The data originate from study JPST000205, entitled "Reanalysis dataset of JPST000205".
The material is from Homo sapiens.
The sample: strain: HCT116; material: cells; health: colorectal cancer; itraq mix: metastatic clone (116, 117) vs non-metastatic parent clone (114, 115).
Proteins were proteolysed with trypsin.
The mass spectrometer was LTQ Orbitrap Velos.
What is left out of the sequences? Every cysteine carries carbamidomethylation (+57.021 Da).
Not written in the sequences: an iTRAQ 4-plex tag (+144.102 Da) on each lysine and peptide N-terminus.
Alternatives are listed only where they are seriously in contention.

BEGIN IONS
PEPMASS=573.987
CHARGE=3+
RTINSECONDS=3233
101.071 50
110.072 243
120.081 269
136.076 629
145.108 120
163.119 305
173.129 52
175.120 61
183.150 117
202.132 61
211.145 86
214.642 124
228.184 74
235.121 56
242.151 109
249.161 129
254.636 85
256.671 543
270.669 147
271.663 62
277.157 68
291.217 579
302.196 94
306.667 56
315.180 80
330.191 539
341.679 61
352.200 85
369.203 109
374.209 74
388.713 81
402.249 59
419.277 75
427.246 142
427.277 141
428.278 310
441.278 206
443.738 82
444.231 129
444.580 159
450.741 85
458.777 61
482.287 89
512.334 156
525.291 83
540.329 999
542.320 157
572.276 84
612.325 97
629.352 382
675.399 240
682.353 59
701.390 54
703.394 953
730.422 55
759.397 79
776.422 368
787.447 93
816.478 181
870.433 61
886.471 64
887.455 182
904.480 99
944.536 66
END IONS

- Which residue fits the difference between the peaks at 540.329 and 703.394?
  That is a gap of 163.065, so it matches tyrosine (Y) (residue mass 163.063).

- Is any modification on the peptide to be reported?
  Modifications to report: none.

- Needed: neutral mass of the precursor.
  M = (m/z − 1.00728) × 3 = 1718.939 Da.

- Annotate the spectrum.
  m/z 291.217: y1 +K
m/z 428.278: y2 +H
m/z 214.642: y2 2+
m/z 542.320: y3 +N
m/z 271.663: y3 2+
m/z 629.352: y4 +S
m/z 315.180: y4 2+
m/z 776.422: y5 +F
m/z 388.713: y5 2+
m/z 904.480: y6 +Q
m/z 202.132: b1 +G
m/z 330.191: b2 +Q
m/z 427.246: b3 +P
m/z 540.329: b4 +I
m/z 703.394: b5 +Y
m/z 816.478: b6 +I
m/z 944.536: b7 +Q
m/z 525.291: y3-NH3
m/z 612.325: y4-NH3
m/z 306.667: y4-NH3 2+
m/z 759.397: y5-NH3
m/z 886.471: y6-H2O
m/z 887.455: y6-NH3
m/z 443.738: y6-H2O 2+
m/z 444.231: y6-NH3 2+
m/z 302.196: a2
m/z 512.334: a4
m/z 675.399: a5
m/z 183.150: PI-CO internal
m/z 211.145: PI internal
m/z 242.151: IQ internal
m/z 249.161: IY-CO internal
m/z 277.157: IY internal
m/z 374.209: PIY internal
m/z 101.071: imm. Q
m/z 110.072: imm. H
m/z 120.081: imm. F
m/z 136.076: imm. Y
m/z 145.108: intact tag

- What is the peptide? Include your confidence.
  GQPIYIQFSNHK
How sure: 99%
Lower-ranked matches: none in contention